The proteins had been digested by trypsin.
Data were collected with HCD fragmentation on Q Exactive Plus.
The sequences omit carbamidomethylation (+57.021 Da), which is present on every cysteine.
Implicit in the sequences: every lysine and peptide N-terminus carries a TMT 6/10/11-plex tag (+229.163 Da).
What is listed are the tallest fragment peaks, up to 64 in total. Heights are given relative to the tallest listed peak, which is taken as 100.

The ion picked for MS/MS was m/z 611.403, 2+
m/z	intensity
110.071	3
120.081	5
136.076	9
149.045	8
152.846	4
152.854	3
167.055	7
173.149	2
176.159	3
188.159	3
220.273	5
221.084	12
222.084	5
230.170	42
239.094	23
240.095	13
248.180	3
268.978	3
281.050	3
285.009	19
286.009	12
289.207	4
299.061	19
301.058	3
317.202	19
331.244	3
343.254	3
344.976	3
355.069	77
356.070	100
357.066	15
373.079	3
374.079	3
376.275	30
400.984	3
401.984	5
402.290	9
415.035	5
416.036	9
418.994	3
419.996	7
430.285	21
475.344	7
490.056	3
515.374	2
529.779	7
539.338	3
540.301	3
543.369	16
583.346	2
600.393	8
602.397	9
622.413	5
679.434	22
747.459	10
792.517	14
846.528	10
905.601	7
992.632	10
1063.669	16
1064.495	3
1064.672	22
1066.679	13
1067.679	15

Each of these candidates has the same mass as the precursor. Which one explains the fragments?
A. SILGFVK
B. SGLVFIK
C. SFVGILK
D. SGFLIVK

Option: A; peptide: SILGFVK. b and y ions matched to peaks: 12 for A, 4 for B, 4 for C and 6 for D.

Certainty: 0.99
Fragment annotation: 120.081 imm F, 230.170 intact tag, 289.207 a1, 317.202 b1, 376.275 y1, 402.290 a2, 430.285 b2, 475.344 y2, 515.374 a3, 543.369 b3, 600.393 b4, 602.397 precursor-H2O^2+, 622.413 y3, 679.434 y4, 747.459 b5, 792.517 y5, 846.528 b6, 905.601 y6